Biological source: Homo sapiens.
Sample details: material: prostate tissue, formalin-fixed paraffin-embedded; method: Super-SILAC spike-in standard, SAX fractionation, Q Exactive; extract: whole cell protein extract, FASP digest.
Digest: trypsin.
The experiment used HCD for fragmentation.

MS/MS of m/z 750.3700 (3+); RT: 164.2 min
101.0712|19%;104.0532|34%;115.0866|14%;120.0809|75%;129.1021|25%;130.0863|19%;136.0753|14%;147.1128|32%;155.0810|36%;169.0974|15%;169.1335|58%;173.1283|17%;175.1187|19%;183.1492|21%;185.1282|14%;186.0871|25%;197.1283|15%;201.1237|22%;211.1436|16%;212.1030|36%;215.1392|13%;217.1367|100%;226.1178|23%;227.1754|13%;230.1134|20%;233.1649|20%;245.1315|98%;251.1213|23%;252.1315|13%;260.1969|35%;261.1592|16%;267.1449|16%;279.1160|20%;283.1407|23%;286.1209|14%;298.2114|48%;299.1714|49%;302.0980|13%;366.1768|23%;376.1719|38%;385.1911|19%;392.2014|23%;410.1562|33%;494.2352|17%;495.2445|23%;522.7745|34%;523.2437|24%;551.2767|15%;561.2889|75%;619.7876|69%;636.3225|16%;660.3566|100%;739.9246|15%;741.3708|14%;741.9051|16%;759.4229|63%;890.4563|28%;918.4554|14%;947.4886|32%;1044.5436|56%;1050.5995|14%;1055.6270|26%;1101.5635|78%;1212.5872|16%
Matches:
1. IMMFIGGPATQ[Deamidated]GPGMVVGDELK [70%]
2. IMMFIGGPATQGPGMVVGDELK at M+1 [30%]
Annotation (top candidate):
- 147.11: y(1)+
- 260.20: y(2)+
- 561.29: y(5)+
- 660.36: y(6)+
- 759.42: y(7)+
- 890.46: y(8)+
- 947.49: y(9)+
- 1044.54: y(10)+
- 522.77: y(10)++
- 1101.56: y(11)+
- 551.28: y(11)++
- 245.13: b(2)+
- 376.17: b(3)+
- 523.24: b(4)+
- 636.32: b(5)+
- 918.46: b(9)+
- 129.10: y(1)-H2O+
- 130.09: y(1)-NH3+
- 1212.59: y(12)-H2O+
- 741.37: y(15)-H2O++
- 217.14: a(2)+
- 495.24: a(4)+
- 155.08: GP internal
- 169.10: PA internal
- 212.10: GGP internal
- 226.12: GPA internal
- 233.16: FI-CO internal
- 251.12: MF-CO internal
- 261.16: FI internal
- 279.12: MF internal
- 283.14: GGPA internal
- 286.12: PGM internal
- 302.10: GDE internal
- 385.19: PGMV internal
- 392.20: MFI internal
- 410.16: MMF internal
- 104.05: imm. M
- 120.08: imm. F